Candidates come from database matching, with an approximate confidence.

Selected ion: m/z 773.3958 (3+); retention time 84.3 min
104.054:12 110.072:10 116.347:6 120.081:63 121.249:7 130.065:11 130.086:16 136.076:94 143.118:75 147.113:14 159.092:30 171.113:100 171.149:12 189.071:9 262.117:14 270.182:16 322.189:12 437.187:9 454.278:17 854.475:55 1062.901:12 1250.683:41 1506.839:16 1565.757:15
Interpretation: AVVYNGFGMEPWLTDALHAVK
Posterior probability: 90%
Modifications: none
Calculated monoisotopic mass: 2317.1565 Da
Mass error: +3.9 ppm
Matched intensity: 89%
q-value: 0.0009
Neutral mass: 2317.166 Da
Fragment ions: {"104.054": "imm. M", "110.072": "imm. H", "120.081": "imm. F", "130.086": "y1-NH3", "136.076": "imm. Y", "143.118": "a2", "147.113": "y1", "159.092": "imm. W", "171.113": "b2", "189.071": "internal GM", "262.117": "internal GFG", "270.182": "b3", "322.189": "internal ALH", "454.278": "y4", "854.475": "y8", "1250.683": "y11", "1565.757": "b14"}

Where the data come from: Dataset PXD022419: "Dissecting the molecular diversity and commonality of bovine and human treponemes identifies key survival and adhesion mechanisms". Recorded for this sample: material: cell pellet. The enzyme used for digestion was trypsin. Mass spectrometer: Q Exactive.